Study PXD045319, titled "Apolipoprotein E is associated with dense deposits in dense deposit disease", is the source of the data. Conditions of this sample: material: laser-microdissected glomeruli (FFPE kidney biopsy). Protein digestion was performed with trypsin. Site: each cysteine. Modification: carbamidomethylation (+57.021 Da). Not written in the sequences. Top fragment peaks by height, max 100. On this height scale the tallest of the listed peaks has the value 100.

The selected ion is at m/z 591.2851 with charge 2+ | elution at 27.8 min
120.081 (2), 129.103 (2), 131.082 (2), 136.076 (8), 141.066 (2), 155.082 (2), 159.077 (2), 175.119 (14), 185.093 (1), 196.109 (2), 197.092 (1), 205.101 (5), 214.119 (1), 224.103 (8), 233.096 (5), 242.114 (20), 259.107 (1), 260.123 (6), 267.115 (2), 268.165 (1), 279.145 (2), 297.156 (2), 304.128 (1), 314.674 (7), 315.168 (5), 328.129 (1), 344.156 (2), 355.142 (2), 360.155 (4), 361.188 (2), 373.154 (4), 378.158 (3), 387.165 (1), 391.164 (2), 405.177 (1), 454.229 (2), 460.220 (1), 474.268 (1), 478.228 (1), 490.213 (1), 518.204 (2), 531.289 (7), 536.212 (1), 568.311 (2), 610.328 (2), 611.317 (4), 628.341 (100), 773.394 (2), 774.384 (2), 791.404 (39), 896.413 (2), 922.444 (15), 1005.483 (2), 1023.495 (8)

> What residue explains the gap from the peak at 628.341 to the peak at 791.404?
For a gap of 163.063, the match is tyrosine (Y), with residue mass 163.063.

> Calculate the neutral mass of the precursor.
1180.556 Da [(m/z − 1.00728) × 2].

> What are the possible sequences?
GTTMYPGIADR
How sure: 99%
Alternative assignments: -

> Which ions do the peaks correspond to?
131.082 (a2), 136.076 (Y immonium), 141.066 (b2-18), 155.082 (internal PG), 159.077 (b2), 175.119 (y1), 205.101 (internal TM-28), 233.096 (internal TM), 242.114 (b3-18), 260.123 (b3), 268.165 (internal PGI), 314.674 (y6^2), 344.156 (y3-17), 373.154 (b4-18), 391.164 (b4), 454.229 (internal PGIAD), 474.268 (y4), 531.289 (y5), 536.212 (b5-18), 610.328 (y6-18), 611.317 (y6-17), 628.341 (y6), 773.394 (y7-18), 774.384 (y7-17), 791.404 (y7), 922.444 (y8), 1005.483 (y9-18), 1023.495 (y9)

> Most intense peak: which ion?
At m/z 628.341: y6, corresponding to the last 6 residues (PGIADR), charge 1+.

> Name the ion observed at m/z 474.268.
The peak at m/z 474.268 is y4: the last 4 residues (IADR), charge 1+.

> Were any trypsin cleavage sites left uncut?
None present.